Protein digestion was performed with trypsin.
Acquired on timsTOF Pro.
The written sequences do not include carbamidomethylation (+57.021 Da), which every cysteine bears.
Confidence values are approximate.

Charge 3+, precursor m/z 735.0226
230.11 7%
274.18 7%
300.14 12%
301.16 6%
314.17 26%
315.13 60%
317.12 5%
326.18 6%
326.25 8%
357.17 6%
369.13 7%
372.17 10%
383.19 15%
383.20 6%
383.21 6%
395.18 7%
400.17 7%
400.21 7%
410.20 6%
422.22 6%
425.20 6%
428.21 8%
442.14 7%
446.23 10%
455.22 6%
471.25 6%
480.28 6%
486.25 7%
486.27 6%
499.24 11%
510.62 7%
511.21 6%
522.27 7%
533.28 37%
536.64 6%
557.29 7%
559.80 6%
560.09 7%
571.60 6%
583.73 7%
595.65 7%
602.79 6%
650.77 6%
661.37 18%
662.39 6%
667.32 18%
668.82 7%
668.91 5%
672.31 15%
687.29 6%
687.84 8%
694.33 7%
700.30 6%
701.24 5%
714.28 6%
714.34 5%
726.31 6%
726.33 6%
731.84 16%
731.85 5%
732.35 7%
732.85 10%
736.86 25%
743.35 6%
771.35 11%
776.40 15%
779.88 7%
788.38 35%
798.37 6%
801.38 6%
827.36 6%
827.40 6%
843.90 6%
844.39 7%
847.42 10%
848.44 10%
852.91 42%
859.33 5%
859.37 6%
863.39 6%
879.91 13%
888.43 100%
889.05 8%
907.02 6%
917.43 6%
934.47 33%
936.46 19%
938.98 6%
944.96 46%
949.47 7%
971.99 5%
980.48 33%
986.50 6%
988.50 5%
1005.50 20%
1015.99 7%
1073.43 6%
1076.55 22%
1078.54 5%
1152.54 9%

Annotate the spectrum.
y4 at 533.28, y5 at 661.37, y6 at 776.40, y8 at 934.47, y9 at 1005.50, y10 at 1076.55, y11²⁺ at 602.79, y12²⁺ at 667.32, y13²⁺ at 731.85, y14²⁺ at 788.38, y15²⁺ at 852.91, y16²⁺ at 888.43, y17²⁺ at 944.96, y18²⁺ at 980.48, y19²⁺ at 1015.99, b4 at 315.13, b5 at 428.21, b6 at 499.24, y8-NH3 at 917.43, y9-NH3 at 988.50, y14-NH3²⁺ at 779.88, y15-H2O²⁺ at 843.90, y15-NH3²⁺ at 844.39, y16-NH3²⁺ at 879.91, y17-NH3²⁺ at 936.46, y18-NH3²⁺ at 971.99, b5-H2O at 410.20, b17-NH3²⁺ at 827.36, a5 at 400.21, internal LAE at 314.17, internal ELE at 372.17, internal DKPN at 455.22, y13²⁺ isotope at 732.35

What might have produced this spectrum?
{"DGAALAELEEQAASADKPNFR": "firm"}

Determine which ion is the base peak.
m/z 888.43: y16²⁺, the last 16 residues (AELEEQAASADKPNFR), charge 2+.